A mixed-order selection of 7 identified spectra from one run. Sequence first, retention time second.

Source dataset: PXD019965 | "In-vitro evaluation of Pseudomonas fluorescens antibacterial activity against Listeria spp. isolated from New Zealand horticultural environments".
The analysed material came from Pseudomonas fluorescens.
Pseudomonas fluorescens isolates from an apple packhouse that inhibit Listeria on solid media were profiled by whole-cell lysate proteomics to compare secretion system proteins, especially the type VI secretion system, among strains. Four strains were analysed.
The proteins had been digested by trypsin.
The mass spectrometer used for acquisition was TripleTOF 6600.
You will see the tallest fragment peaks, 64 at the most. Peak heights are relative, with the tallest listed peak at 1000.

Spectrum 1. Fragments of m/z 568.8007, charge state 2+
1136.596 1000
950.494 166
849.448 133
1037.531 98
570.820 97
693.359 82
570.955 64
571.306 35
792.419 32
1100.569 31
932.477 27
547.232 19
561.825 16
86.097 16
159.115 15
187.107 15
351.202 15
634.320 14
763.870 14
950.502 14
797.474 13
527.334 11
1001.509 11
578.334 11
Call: VSTGVDNLFGK 99%
Annotation: 86.097 (Imm-L/I), 159.115 (a2), 187.107 (b2), 351.202 (y3), 578.334 (y5), 693.359 (y6), 792.419 (y7), 849.448 (y8), 932.477 (y9-H2O), 950.494 (y9), 1037.531 (y10), 1136.596 (p)
tR = 63.0 min

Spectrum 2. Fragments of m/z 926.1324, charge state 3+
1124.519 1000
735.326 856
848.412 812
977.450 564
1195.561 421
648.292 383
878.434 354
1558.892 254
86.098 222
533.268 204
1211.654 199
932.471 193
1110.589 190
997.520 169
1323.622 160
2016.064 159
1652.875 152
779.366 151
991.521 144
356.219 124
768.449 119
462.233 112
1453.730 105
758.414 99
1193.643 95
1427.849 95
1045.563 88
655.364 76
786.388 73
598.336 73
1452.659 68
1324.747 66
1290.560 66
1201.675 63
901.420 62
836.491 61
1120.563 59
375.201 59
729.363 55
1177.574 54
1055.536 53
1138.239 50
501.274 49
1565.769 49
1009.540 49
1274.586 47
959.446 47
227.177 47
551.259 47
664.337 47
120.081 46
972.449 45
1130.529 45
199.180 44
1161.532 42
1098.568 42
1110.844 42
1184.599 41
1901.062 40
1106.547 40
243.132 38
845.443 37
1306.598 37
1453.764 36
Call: ILEIEGLNDLTLEQAFELSDASAER 99%
Annotation: 86.098 (Imm-L/I), 120.081 (Imm-F), 199.180 (a2), 227.177 (b2), 243.132 (LE internal), 356.219 (b3), 375.201 (y3), 462.233 (y4), 533.268 (y5), 598.336 (b5), 648.292 (y6), 655.364 (b6), 735.326 (y7), 768.449 (b7), 848.412 (y8), 959.446 (y9-H2O), 977.450 (y9), 997.520 (b9), 1110.589 (b10), 1124.519 (y10), 1193.643 (b11-H2O), 1195.561 (y11), 1211.654 (b11), 1306.598 (y12-NH3), 1323.622 (y12), 1324.747 (b12), 1452.659 (y13), 1453.764 (b13), 1565.769 (y14), 1652.875 (b15)
tR = 110.3 min

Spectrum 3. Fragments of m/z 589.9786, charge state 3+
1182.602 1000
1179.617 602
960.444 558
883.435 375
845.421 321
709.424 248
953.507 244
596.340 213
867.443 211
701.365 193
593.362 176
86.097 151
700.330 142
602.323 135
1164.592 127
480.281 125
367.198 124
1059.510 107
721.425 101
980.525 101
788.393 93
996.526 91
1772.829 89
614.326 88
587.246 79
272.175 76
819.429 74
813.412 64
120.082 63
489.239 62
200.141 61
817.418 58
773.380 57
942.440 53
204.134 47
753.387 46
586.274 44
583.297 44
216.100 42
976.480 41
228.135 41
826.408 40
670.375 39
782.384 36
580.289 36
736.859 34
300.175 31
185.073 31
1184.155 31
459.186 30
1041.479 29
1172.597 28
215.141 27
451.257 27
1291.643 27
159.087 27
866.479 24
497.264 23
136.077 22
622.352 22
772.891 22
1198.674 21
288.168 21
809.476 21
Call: SQAPLVLVDGSSYLYR 99%
Annotation: 86.097 (Imm-L/I), 136.077 (Imm-Y), 216.100 (b2), 497.264 (b5), 596.340 (b6), 614.326 (y4), 701.365 (y5), 709.424 (b7), 788.393 (y6), 845.421 (y7), 942.440 (y8-H2O), 960.444 (y8), 980.525 (b10), 1041.479 (y9-H2O), 1059.510 (y9), 1172.597 (y10)
tR = 84.7 min

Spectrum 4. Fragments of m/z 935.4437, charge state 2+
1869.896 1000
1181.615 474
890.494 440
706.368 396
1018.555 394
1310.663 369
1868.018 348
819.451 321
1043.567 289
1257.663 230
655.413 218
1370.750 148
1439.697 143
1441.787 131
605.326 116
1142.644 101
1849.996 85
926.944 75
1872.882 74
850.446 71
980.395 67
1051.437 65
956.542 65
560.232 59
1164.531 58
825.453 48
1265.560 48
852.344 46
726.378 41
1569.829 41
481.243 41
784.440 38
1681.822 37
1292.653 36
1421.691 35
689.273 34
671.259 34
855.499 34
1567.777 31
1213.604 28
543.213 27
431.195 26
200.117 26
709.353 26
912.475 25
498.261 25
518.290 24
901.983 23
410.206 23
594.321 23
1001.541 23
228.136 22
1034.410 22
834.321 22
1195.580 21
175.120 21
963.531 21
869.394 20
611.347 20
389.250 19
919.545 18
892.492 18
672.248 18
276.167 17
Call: TSNQEEYQALTSELTR 99%
Annotation: 175.120 (y1), 276.167 (y2), 389.250 (y3), 431.195 (b4), 518.290 (y4), 543.213 (b5-NH3), 560.232 (b5), 605.326 (y5), 671.259 (b6-H2O), 672.248 (b6-NH3), 689.273 (b6), 706.368 (y6), 819.451 (y7), 834.321 (b7-H2O), 852.344 (b7), 890.494 (y8), 926.944 (p-NH3 2+), 980.395 (b8), 1001.541 (y9-NH3), 1018.555 (y9), 1034.410 (b9-NH3), 1051.437 (b9), 1164.531 (b10), 1181.615 (y10), 1265.560 (b11), 1292.653 (y11-H2O), 1310.663 (y11), 1421.691 (y12-H2O), 1439.697 (y12), 1567.777 (y13), 1681.822 (y14), 1869.896 (p)
tR = 73.9 min

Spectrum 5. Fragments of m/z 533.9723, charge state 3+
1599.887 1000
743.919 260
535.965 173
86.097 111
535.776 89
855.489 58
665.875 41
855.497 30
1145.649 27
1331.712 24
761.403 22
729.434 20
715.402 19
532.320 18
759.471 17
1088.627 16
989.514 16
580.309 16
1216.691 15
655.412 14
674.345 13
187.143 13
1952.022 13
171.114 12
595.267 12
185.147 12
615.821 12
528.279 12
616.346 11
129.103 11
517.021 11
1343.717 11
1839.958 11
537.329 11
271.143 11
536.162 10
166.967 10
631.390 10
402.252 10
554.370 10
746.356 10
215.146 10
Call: IGVNAGSLEKDLQKK 99%
Annotation: 86.097 (Imm-L/I), 129.103 (y1-H2O), 171.114 (b2), 631.390 (y5), 665.875 (y12 2+), 715.402 (y13 2+), 743.919 (y14 2+), 759.471 (y6), 1088.627 (y9), 1145.649 (y10), 1216.691 (y11)
tR = 58.1 min

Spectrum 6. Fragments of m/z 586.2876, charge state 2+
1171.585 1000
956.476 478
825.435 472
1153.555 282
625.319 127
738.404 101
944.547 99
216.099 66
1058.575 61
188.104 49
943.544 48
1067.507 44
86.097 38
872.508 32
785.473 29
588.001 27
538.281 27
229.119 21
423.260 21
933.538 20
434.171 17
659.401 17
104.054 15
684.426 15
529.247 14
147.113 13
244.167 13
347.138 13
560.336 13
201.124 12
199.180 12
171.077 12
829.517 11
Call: NTMSLSDYLK 99%
Annotation: 86.097 (Imm-L/I), 104.054 (Imm-M), 147.113 (y1), 188.104 (a2), 201.124 (SL internal), 216.099 (b2), 347.138 (b3), 423.260 (y3), 434.171 (b4), 529.247 (b5-H2O), 625.319 (y5), 738.404 (y6), 825.435 (y7), 956.476 (y8)
tR = 72.2 min

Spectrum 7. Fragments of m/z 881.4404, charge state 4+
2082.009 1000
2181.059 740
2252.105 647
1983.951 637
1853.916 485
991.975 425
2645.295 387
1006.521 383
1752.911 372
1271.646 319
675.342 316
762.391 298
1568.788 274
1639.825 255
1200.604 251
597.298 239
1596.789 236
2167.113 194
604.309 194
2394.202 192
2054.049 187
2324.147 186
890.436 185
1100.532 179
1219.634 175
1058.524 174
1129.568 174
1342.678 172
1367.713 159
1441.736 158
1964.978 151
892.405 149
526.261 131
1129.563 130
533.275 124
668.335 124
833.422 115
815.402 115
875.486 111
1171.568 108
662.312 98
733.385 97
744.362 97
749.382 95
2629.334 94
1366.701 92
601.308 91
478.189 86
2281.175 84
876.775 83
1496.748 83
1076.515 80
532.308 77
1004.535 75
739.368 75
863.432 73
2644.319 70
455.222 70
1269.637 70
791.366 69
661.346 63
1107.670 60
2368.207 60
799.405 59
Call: FGVSAAAASAGPAAAAAVVEEQTEFNVMLTEAGEKK 99%
Annotation: 532.308 (y5), 533.275 (b6), 601.308 (y11-H2O 2+), 604.309 (b7), 661.346 (y6), 675.342 (b8), 739.368 (y13-H2O 2+), 744.362 (b9-H2O), 762.391 (b9), 815.402 (b10-H2O), 833.422 (b10), 875.486 (y8), 890.436 (b11), 991.975 (y17 2+), 1006.521 (y9), 1058.524 (b13), 1129.563 (b14), 1200.604 (b15), 1219.634 (y11), 1271.646 (b16), 1342.678 (b17), 1366.701 (y12), 1441.736 (b18), 1596.789 (y14), 1853.916 (y16), 2082.009 (y18), 2181.059 (y19), 2252.105 (y20), 2394.202 (y22)
tR = 105.7 min